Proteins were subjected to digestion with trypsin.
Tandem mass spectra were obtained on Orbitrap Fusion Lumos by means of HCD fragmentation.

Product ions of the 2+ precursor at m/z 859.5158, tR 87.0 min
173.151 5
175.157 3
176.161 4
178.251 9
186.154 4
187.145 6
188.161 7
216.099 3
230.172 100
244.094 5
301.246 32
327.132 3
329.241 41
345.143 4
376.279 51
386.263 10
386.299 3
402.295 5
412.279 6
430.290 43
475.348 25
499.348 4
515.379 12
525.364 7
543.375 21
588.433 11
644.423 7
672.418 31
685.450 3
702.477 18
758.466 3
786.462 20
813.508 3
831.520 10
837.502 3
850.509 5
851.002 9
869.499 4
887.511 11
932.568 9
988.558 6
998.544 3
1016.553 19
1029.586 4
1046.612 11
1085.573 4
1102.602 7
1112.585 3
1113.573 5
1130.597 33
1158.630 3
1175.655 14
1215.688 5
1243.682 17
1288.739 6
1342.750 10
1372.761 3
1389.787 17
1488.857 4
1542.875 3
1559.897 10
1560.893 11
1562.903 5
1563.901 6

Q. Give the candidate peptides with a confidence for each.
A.
1. (tmt)-VTIENTENLVK(tmt) | very strong, 99%

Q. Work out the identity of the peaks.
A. 376.279: y1 | 475.348: y2 | 588.433: y3 | 702.477: y4 | 831.520: y5 | 932.568: y6 | 1046.612: y7 | 1175.655: y8 | 1288.739: y9 | 1389.787: y10 | 329.241: b1 | 430.290: b2 | 543.375: b3 | 672.418: b4 | 786.462: b5 | 887.511: b6 | 1016.553: b7 | 1130.597: b8 | 1243.682: b9 | 1342.750: b10 | 685.450: y4-NH3 | 813.508: y5-H2O | 1029.586: y7-NH3 | 1158.630: y8-NH3 | 1372.761: y10-NH3 | 412.279: b2-H2O | 525.364: b3-H2O | 869.499: b6-H2O | 998.544: b7-H2O | 1112.585: b8-H2O | 1113.573: b8-NH3 | 301.246: a1 | 402.295: a2 | 515.379: a3 | 644.423: a4 | 758.466: a5 | 988.558: a7 | 1102.602: a8 | 1215.688: a9 | 850.509: p-H2O^2 | 851.002: p-NH3^2 | 216.099: int NT | 244.094: int EN | 327.132: int ENT-H2O | 345.143: int ENT | 230.172: tag ion

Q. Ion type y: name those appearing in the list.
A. y1, y2, y3, y4, y5, y6, y7, y8, y9 and y10.